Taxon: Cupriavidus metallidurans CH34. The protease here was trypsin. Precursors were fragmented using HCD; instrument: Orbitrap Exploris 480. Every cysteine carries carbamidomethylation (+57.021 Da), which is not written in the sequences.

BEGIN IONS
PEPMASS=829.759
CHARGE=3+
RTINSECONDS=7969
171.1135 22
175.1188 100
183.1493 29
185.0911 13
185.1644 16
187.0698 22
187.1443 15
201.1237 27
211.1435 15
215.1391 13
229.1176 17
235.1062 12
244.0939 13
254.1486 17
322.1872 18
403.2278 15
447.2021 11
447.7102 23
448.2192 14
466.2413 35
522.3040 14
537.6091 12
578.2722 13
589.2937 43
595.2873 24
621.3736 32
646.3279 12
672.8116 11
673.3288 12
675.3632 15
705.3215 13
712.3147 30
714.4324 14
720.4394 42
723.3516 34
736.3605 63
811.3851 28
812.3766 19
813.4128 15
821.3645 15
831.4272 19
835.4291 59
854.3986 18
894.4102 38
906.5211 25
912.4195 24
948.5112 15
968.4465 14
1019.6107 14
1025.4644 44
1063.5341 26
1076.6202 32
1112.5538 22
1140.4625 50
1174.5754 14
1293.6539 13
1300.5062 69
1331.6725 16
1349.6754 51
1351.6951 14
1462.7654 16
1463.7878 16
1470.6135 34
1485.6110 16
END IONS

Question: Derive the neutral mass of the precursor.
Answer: 2486.255 Da; that is (m/z − 1.00728) times 3.

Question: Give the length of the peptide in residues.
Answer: The peptide is 23 residues long.

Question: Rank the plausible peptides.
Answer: GHM(ox)IADAVTIIGTQDIVFGEIDR, probability 99%

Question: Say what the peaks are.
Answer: [(175.1188, "y(1)"), (403.2278, "y(3)"), (447.7102, "b(9)-H2O++"), (466.2413, "y(8)-NH3++"), (589.2937, "y(5)"), (712.3147, "b(7)"), (736.3605, "y(6)"), (811.3851, "b(8)"), (835.4291, "y(7)"), (894.4102, "b(9)-H2O"), (912.4195, "b(9)"), (948.5112, "y(8)"), (1063.5341, "y(9)"), (1174.5754, "y(10)-NH3"), (1331.6725, "y(12)-H2O"), (1349.6754, "y(12)"), (1462.7654, "y(13)")]
Probable co-eluting peptide: ALHSLVVWLGICDGNMQEGSFR (3+, m/z 830.40): b(3) 322.1872, b(5) 522.3040, b(6) 621.3736, b(7) 720.4394, b(8) 906.5211, b(10) 1076.6202, y(11) 1300.5062, y(13) 1470.6135